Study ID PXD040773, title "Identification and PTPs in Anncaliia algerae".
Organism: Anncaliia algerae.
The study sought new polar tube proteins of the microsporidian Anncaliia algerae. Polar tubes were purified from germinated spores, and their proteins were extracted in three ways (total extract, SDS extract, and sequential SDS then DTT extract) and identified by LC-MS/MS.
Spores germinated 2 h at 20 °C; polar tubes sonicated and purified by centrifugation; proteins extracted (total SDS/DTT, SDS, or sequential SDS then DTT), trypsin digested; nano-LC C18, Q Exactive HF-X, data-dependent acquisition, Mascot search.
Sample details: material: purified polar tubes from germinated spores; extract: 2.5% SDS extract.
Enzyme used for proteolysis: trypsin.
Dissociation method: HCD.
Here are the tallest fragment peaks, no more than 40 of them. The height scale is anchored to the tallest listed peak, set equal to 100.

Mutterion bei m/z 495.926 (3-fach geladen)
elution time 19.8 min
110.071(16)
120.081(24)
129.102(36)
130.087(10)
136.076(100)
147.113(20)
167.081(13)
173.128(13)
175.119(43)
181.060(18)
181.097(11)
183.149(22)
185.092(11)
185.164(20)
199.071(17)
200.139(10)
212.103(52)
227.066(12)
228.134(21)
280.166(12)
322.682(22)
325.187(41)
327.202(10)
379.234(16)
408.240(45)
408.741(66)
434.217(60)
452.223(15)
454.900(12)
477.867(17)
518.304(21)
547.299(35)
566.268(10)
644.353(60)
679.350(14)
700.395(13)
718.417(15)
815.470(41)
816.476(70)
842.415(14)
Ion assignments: 175.12 y1 | 434.22 y3 | 547.30 y4 | 644.35 y5 | 322.68 y5²⁺ | 228.13 b2 | 452.22 b4 | 679.35 b6 | 842.42 b7 | 200.14 a2 | 110.07 imm(H) | 136.08 imm(Y)
Sequence: INSHLNYPIVC[Carbamidomethyl]R
Reliability: 99%
Lower-ranked matches: none close
Chemical formula: C65H104N20O18S
Bonds covered: 7 of 11
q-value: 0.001
Source protein: Glycerol-3-phosphate dehydrogenase [NAD(+)] (H312_01191, A0A059F2H4)
Residues: 298-309
Species: Anncaliia algerae
Observed mass: 1484.756 Da
Residues the ladder does not order: I1-N2, S3-H4, L5-N6, V10-C11